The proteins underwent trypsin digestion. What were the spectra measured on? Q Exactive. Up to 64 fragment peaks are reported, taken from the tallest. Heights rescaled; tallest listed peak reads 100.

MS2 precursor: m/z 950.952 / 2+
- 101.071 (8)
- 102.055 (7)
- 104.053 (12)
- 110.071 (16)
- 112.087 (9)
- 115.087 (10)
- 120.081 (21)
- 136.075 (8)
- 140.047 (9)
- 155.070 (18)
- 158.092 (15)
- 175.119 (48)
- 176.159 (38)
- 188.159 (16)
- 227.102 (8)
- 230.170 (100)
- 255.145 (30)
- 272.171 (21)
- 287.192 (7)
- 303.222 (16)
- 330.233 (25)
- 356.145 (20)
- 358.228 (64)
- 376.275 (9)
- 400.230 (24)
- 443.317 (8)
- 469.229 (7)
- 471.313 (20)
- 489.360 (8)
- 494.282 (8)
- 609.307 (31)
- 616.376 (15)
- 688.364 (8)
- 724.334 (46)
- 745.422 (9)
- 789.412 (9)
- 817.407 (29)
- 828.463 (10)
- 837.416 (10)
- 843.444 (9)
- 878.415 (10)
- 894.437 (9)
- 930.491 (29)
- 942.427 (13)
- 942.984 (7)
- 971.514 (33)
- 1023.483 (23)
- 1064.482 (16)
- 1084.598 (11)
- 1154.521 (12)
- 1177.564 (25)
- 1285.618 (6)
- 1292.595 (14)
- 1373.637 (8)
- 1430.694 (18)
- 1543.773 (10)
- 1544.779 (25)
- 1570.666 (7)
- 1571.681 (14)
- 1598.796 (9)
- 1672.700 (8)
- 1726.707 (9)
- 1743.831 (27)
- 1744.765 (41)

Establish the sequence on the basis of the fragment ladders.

Since the precursor at m/z 950.952 has charge 2+, its neutral mass is 1899.889 Da.

Take water plus a proton (19.018) as the start and read the y series from the C-terminus:
y1 175.119: +156.101 = R
y2 272.171: +97.052 = P
y3 400.230: +128.059 = Q
y 878.415: +478.185 = unidentified residues
y 1064.482: +186.067 = a gap that fits W, or A + D, or E + G (order open)
y 1177.564: +113.082 = L/I
y 1292.595: +115.031 = D
From the last y ion to the whole peptide (MH+): 608.30 = unidentified residues

b ladder (N-terminus first), start = proton (1.007):
b2 494.282: +493.275 = a gap that fits T + Y, after taking off the terminal +229.16 (order open)
b3 609.307: +115.025 = D
b4 724.334: +115.027 = D
b5 837.416: +113.082 = L/I
b6 894.437: +57.021 = G
b7 1023.483: +129.046 = E
b8 1154.521: +131.038 = M

Between the cleavages of b 1154.521 and y 400.230, by the precursor mass: 347.15 = unidentified residues

Together the steps give [493.275]DDLGEM[347.15]QPR, with each open stretch written as its mass. L stands for leucine or isoleucine, which have the same mass.

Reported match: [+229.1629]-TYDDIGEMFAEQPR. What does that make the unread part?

493.275 = [+229.1629]-TY (calculated 493.274)
347.15 = FAE (calculated 347.148)
Whole peptide: calculated 1899.888 Da, measured 1899.889.

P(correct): 99%
Peak identities: y1 at 175.119, y2 at 272.171, y3 at 400.230, y7 at 878.415, y9 at 1064.482, y10 at 1177.564, y11 at 1292.595, b2 at 494.282, b3 at 609.307, b4 at 724.334, b5 at 837.416, b6 at 894.437, b7 at 1023.483, b8 at 1154.521, y1-NH3 at 158.092, y2-NH3 at 255.145, a1 at 303.222, p-NH3++ at 942.427, imm Q at 101.071, imm E at 102.055, imm M at 104.053, imm R-NH3 at 112.087, imm F at 120.081, imm Y at 136.075, whole tag at 230.170